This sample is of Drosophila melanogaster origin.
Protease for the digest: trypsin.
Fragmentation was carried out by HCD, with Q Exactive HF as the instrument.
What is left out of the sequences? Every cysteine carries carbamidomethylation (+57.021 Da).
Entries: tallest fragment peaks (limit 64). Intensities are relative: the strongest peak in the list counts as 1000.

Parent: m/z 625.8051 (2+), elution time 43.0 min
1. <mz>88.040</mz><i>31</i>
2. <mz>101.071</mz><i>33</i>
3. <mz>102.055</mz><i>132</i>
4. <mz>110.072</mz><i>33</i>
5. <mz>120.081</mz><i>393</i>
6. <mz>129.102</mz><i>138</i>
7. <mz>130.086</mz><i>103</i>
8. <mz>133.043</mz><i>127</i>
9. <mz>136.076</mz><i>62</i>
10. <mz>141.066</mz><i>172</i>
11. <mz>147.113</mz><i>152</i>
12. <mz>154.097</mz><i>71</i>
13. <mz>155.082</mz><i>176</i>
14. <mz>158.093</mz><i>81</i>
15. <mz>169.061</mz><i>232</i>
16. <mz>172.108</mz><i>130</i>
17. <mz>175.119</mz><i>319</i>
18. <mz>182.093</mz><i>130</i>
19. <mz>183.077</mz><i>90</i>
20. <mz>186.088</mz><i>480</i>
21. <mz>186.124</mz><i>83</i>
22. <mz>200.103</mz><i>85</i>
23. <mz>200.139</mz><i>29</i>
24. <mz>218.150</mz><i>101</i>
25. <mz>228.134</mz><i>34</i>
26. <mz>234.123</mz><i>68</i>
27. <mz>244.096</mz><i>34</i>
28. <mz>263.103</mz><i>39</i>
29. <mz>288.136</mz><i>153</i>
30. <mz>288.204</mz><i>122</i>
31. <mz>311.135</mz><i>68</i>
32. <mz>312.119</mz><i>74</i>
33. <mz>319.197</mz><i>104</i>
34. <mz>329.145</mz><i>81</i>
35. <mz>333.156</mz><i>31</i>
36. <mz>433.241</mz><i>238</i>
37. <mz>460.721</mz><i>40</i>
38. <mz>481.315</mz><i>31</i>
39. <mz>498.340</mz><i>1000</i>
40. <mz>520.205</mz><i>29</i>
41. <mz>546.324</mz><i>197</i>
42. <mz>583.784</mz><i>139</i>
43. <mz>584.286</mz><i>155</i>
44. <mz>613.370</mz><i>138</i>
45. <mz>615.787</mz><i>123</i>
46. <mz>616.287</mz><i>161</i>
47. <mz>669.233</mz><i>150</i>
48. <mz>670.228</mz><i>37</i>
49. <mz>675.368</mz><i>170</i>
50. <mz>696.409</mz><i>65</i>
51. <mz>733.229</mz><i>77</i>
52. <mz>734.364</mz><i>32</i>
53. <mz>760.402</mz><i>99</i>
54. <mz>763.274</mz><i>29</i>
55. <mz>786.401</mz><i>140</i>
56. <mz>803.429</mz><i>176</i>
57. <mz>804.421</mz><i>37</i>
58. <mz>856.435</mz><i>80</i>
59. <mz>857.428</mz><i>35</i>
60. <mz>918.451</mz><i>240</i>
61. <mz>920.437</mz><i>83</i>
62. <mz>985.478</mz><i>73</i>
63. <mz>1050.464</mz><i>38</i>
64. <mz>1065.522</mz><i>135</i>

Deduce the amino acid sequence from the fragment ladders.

For precursor m/z 625.8051 and charge 2+: neutral mass 1249.596 Da.

Here is the y series, read from the C-terminus and starting from water plus a proton (19.018):
y1 147.113: +128.095 = K
y2 218.150: +71.037 = A
y3 319.197: +101.047 = T
y4 433.241: +114.044 = N
y5 546.324: +113.083 = L/I
y6 675.368: +129.044 = E
y7 803.429: +128.061 = Q
y8 918.451: +115.022 = D
y9 1065.522: +147.071 = F
Remainder from the last y ion to MH+: 185.08 = possibly A + N, or G + Q

b series, N-terminal residue first, counted from a proton (1.007):
b2 186.088: +185.081 = possibly A + N, or G + Q
b3 333.156: +147.068 = F

Together the steps give (185.081 Da)FDQELNTAK, with each open stretch written as its mass. L = Leu or Ile.

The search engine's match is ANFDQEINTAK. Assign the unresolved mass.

185.081 = AN (calculated 185.080)
Calculated mass 1249.594 Da; observed 1249.596 Da.

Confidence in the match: 0.99
Peak assignments:
m/z 186.088: b2
m/z 120.081: immonium F
m/z 918.451: y8
m/z 433.241: y4
m/z 169.061: b2-NH3
m/z 546.324: y5
m/z 803.429: y7
m/z 675.368: y6
m/z 147.113: y1
m/z 786.401: y7-NH3
m/z 129.102: y1-H2O
m/z 1065.522: y9
m/z 102.055: immonium E
m/z 319.197: y3
m/z 130.086: y1-NH3
m/z 218.150: y2
m/z 158.093: a2
m/z 101.071: immonium Q
m/z 88.040: immonium D
m/z 333.156: b3
m/z 520.205: int(FDQE)
m/z 200.139: y2-H2O